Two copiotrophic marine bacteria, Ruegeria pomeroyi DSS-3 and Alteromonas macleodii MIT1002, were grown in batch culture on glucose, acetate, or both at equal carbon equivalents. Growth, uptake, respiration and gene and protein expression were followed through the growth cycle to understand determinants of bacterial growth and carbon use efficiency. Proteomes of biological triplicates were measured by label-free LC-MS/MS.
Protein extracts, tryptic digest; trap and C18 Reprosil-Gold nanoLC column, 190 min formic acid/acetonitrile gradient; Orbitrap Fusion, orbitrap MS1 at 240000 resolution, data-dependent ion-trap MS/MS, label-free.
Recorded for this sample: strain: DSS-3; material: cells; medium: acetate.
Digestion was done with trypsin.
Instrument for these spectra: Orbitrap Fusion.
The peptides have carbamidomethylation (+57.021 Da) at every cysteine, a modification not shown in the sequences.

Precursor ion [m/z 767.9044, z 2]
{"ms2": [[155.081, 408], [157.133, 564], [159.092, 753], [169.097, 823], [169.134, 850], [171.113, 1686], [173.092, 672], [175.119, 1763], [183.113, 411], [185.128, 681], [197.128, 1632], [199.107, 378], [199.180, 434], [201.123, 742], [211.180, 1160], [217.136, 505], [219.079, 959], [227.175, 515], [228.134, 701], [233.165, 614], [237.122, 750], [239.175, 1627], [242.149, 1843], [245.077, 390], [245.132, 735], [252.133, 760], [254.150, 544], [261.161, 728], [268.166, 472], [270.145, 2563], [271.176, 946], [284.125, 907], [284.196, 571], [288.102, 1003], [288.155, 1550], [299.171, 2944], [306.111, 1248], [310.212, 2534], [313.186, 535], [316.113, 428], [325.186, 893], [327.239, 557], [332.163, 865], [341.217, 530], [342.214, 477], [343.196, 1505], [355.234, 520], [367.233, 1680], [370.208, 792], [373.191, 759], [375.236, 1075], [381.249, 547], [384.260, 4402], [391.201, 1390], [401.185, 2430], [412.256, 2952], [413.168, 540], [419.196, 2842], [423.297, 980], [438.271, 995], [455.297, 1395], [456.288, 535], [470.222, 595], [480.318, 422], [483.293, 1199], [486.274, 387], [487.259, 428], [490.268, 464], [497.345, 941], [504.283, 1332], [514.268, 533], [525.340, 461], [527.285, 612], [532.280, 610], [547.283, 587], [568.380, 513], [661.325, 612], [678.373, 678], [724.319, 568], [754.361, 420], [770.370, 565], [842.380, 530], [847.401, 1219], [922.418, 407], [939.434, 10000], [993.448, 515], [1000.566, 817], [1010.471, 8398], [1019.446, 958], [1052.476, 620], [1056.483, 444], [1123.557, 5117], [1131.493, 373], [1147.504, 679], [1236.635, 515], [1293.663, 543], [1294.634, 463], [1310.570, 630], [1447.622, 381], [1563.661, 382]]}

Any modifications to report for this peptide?
No, none.

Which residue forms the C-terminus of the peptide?
R = arginine.

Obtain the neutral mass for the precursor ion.
1533.794 Da; that is (m/z − 1.00728) times 2.

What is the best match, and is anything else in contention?
GLAGLIAPTANSYMR
Confidence: 0.99

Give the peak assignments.
939.434 -> y_8, 1010.471 -> y_9, 1123.557 -> y_10, 384.260 -> a_5, 412.256 -> b_5, 299.171 -> b_4, 270.145 -> APT internal, 242.149 -> b_3, 175.119 -> y_1, 171.113 -> b_2, 271.176 -> a_4, 497.345 -> a_6, 252.133 -> APT-18 internal, 470.222 -> y_8^2+, 284.196 -> GLI internal, 1293.663 -> y_12, 842.380 -> y_7, 355.234 -> LAGL internal, 1236.635 -> y_11, 993.448 -> y_9-17, 525.340 -> b_6
Probably mixed in: VPADELLDHYQGDWNGDLSR, 3+, precursor 767.36. Ions: 197.128 -> b_2, 268.166 -> b_3, 375.236 -> y_3, 547.283 -> y_5, 661.325 -> y_6, 847.401 -> y_7, 1310.570 -> y_11